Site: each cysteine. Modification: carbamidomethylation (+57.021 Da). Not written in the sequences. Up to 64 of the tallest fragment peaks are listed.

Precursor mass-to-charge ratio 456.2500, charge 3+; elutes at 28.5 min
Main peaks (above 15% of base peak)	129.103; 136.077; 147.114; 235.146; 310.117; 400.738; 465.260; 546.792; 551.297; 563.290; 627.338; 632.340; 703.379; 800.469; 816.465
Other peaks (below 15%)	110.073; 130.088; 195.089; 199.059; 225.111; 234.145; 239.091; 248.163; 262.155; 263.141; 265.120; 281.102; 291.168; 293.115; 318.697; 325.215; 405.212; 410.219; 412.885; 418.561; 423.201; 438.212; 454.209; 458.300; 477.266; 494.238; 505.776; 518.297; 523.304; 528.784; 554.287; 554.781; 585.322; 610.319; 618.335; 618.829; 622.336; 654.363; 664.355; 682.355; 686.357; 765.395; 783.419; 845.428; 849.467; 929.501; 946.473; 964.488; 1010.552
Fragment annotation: {"147.114": "y1 +K", "234.145": "y2 +S", "291.168": "y3 +G", "405.212": "y4 +N", "518.297": "y5 +L", "632.340": "y6 +N", "703.379": "y7 +A", "816.465": "y8 +L", "477.266": "y9²⁺ +H", "1010.552": "y10 +G", "505.776": "y10²⁺", "563.290": "y11²⁺ +D", "627.338": "y12²⁺ +K", "418.561": "y12³⁺", "551.297": "b5", "849.467": "b8 +LAN", "129.103": "y1-H2O", "130.088": "y1-NH3", "686.357": "y7-NH3", "554.287": "y11-H2O²⁺", "554.781": "y11-NH3²⁺", "618.335": "y12-H2O²⁺", "618.829": "y12-NH3²⁺", "523.304": "a5", "310.117": "internal-DGH", "423.201": "internal-DGHL", "438.212": "internal-KDGH", "110.073": "imm H"}
Best candidate: IKDGHLANLNGSK
Probability: 90%
Precursor mass error: -6.1 ppm | Matched intensity: 47% | Cleavages seen: 12 of 12 | From protein: Transcription termination factor 2, mitochondrial (MTERF2, Q49AM1) | Position in protein: 344-356 | Observed mass: 1365.728 Da | Stretches of unproven order: none

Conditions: Organism(s): Homo sapiens. The protein sample was treated with trypsin for digestion. Fragmentation was done with HCD.